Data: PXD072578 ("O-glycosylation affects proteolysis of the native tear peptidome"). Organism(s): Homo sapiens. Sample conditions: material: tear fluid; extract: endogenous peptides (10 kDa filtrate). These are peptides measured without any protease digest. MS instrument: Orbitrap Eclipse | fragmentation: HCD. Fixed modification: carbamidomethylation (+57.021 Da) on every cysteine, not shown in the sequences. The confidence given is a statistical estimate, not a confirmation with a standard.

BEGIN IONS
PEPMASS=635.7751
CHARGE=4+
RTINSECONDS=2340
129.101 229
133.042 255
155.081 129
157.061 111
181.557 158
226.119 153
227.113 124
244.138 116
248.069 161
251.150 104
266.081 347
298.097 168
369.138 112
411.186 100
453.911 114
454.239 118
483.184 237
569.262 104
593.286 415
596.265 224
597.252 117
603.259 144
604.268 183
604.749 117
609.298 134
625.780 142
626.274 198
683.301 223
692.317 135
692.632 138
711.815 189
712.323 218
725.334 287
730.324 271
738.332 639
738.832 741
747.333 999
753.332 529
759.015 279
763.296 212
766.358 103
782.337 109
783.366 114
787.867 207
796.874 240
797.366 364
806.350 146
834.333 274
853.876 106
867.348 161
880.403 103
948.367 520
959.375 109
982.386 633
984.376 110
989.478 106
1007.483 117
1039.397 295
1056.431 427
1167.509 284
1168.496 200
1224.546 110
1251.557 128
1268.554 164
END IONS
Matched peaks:
m/z 266.08: y2
m/z 603.26: y5
m/z 763.30: y6
m/z 834.33: y7
m/z 948.37: y8
m/z 244.14: b2
m/z 593.29: b4
m/z 867.35: b6
m/z 982.39: b7
m/z 1039.40: b8
m/z 1167.51: b9
m/z 1268.55: b10
m/z 683.30: b11(2+)
m/z 711.82: b12(2+)
m/z 747.33: b13(2+)
m/z 796.87: b14(2+)
m/z 853.88: b15(2+)
m/z 692.32: b18(3+)
m/z 759.02: b20(3+)
m/z 248.07: y2-H2O
m/z 227.11: b2-NH3
m/z 483.18: b7-NH3(2+)
m/z 625.78: b10-H2O(2+)
m/z 626.27: b10-NH3(2+)
m/z 738.33: b13-H2O(2+)
m/z 738.83: b13-NH3(2+)
m/z 787.87: b14-H2O(2+)
m/z 880.40: b16-H2O(2+)
m/z 155.08: int(PG)
m/z 226.12: int(PGA)
m/z 251.15: int(HL)
m/z 298.10: int(CH)
m/z 369.14: int(ACH)
m/z 133.04: C(cam) immonium
m/z 712.32: b12(2+) isotope
Candidate: SRYWCNDGKTPGAVNACHLSCS (99%)
Calculated monoisotopic mass: 2539.0791 Da
Error: -3.1 ppm
Explained intensity: 65%
Bonds covered: 16 of 21
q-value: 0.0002
Taxon: Homo sapiens
Stretches of unproven order: S1-R2, Y3-W4, C5-N6, L19-S20, C21-S22